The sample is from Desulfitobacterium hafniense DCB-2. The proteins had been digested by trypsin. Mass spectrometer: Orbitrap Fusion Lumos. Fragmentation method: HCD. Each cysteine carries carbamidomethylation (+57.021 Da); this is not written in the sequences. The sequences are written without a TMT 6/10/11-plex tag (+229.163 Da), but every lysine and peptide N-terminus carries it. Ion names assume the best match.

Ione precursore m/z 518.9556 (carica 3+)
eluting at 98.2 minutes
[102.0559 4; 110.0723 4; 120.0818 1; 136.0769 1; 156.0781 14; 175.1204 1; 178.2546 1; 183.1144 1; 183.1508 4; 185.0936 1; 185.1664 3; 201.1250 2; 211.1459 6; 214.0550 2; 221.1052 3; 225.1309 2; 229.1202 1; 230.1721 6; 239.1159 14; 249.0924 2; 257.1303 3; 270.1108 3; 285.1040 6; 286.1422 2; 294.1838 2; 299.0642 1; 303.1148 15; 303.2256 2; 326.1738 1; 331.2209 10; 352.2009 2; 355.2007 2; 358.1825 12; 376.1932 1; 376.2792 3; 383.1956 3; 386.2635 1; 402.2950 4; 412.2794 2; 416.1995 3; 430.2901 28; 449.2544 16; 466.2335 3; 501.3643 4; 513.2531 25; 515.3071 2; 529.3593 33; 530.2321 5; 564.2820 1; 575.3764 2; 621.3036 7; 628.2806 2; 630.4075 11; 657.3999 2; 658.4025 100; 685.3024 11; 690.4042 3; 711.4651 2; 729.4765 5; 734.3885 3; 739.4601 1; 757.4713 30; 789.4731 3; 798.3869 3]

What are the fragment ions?
m/z 102.0559: imm(E)
m/z 110.0723: imm(H)
m/z 156.0781: y(1)
m/z 183.1508: PL-CO internal
m/z 201.1250: VE-CO internal
m/z 211.1459: PL internal
m/z 225.1309: y(4)-CH4SO 2+
m/z 229.1202: VE internal
m/z 230.1721: cleaved tag
m/z 239.1159: y(2)-CH4SO
m/z 257.1303: y(4) 2+
m/z 270.1108: GDP internal
m/z 285.1040: y(2)-H2O
m/z 286.1422: IGD internal
m/z 303.1148: y(2)
m/z 303.2256: a(1)
m/z 326.1738: DPL internal
m/z 331.2209: b(1)
m/z 352.2009: y(3)-CH4SO
m/z 358.1825: PLM[Oxidation] internal
m/z 383.1956: IGDP internal
m/z 402.2950: a(2)
m/z 412.2794: b(2)-H2O
m/z 416.1995: y(3)
m/z 430.2901: b(2)
m/z 449.2544: y(4)-CH4SO
m/z 501.3643: a(3)
m/z 513.2531: y(4)
m/z 529.3593: b(3)
m/z 564.2820: y(5)-CH4SO
m/z 621.3036: y(6)-CH4SO
m/z 628.2806: y(5)
m/z 630.4075: a(4)
m/z 658.4025: b(4)
m/z 685.3024: y(6)
m/z 729.4765: a(5)
m/z 734.3885: y(7)-CH4SO
m/z 739.4601: b(5)-H2O
m/z 757.4713: b(5)
m/z 798.3869: y(7)

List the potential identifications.
TVVEVIGDPLM[Oxidation]H (confidence 0.99)

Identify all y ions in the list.
y1, y2, y3, y4, y5, y6 and y7.